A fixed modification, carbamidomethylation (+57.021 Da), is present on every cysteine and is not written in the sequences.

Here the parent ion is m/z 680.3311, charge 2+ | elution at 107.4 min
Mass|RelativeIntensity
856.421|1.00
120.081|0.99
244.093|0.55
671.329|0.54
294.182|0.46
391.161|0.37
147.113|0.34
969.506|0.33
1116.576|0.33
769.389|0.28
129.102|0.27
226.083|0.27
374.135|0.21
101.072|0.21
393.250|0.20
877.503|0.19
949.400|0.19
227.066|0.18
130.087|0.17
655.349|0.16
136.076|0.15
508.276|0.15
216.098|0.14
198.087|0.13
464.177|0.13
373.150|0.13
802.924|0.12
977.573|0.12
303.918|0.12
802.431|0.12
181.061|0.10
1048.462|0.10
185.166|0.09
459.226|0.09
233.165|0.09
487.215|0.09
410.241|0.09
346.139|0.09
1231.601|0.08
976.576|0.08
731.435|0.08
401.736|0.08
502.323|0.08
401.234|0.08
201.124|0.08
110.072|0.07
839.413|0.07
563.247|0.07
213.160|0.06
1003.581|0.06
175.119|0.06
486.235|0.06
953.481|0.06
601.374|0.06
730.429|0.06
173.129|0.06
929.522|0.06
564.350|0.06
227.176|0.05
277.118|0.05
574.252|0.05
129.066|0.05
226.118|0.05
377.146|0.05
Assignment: QDFLSNFDVFK
Confidence in the match: near certain, 99%
PTMs: none
Elemental formula: C64H90N14O19
Calculated monoisotopic mass: 1358.6507 Da
Precursor error: -2.2 ppm
Cleavages seen: 10 of 10
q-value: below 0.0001
Species: Mus musculus
Measured neutral mass: 1358.648 Da
Order taken from the database: none
Fragment ions:
  101.07 a1+
  120.08 immonium F
  129.10 y1-H2O+
  130.09 y1-NH3+
  147.11 y1+
  173.13 internal LS-CO
  201.12 internal LS
  216.10 a2+
  226.08 b2-H2O+
  227.07 b2-NH3+
  244.09 b2+
  294.18 y2+
  373.15 b3-H2O+
  374.14 b3-NH3+
  377.15 internal NFD
  391.16 b3+
  393.25 y3+
  464.18 internal SNFD
  486.24 b4-H2O+
  487.22 b4-NH3+
  508.28 y4+
  574.25 b5-NH3+
  655.35 y5+
  671.33 p-H2O++
  769.39 y6+
  856.42 y7+
  949.40 b8-H2O+
  969.51 y8+
  1116.58 y9+
  1231.60 y10+

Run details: Source organism: Mus musculus. Sample conditions: genotype: wild type; health: healthy. Digestion enzyme: trypsin. Which instrument and fragmentation? Q Exactive HF-X and HCD.